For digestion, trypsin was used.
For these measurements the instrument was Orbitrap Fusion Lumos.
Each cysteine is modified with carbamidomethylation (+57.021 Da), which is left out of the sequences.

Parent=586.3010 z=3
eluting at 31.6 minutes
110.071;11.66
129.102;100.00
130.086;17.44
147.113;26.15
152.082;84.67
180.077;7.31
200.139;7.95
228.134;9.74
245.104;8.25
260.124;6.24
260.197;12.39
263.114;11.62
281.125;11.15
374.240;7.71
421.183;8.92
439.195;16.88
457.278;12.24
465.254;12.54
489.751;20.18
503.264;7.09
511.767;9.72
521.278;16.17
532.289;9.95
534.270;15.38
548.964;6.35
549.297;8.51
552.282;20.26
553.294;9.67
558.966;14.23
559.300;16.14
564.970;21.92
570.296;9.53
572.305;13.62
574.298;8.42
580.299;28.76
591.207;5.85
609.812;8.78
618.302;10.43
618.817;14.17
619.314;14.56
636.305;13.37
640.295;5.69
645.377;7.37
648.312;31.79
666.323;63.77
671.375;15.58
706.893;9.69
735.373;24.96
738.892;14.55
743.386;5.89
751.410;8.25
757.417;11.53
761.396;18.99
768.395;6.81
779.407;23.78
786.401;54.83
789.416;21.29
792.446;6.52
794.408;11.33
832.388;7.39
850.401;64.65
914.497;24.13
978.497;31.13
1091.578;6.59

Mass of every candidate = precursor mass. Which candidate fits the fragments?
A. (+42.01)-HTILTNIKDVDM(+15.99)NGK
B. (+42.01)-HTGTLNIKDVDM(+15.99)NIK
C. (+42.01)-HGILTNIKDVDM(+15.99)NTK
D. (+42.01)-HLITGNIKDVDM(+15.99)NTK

(+42.01)-HTGTLNIKDVDM(+15.99)NIK, option B. Series b and y, matched ions: 5 for A, 20 for B, 3 for C and 3 for D.

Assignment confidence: highly likely
Annotated peaks: 110.07 (imm H), 129.10 (y1-H2O), 130.09 (y1-NH3), 147.11 (y1), 152.08 (a1), 180.08 (b1), 200.14 (internal LN-CO), 228.13 (internal LN), 260.12 (internal TGT), 260.20 (y2), 263.11 (b2-H2O), 281.13 (b2), 374.24 (y3), 421.18 (b4-H2O), 439.20 (b4), 457.28 (y4-CH4SO), 489.75 (y8^2+), 503.26 (y4-H2O), 511.77 (b9^2+), 521.28 (y4), 534.27 (b5-H2O), 552.28 (b5), 564.97 (precursor-CH4SO^3+), 572.31 (y5-CH4SO), 580.30 (precursor-H2O^3+), 609.81 (b11-H2O^2+), 618.82 (b11^2+), 619.31 (b11^2+ M+1), 636.31 (y5), 648.31 (b6-H2O), 666.32 (b6), 671.38 (y6-CH4SO), 706.89 (y13-CH4SO^2+), 735.37 (y6), 738.89 (y13^2+), 751.41 (a7), 757.42 (y14-CH4SO^2+), 761.40 (b7-H2O), 779.41 (b7), 786.40 (y7-CH4SO), 789.42 (y14^2+), 832.39 (y7-H2O), 850.40 (y7), 914.50 (y8-CH4SO), 978.50 (y8), 1091.58 (y9)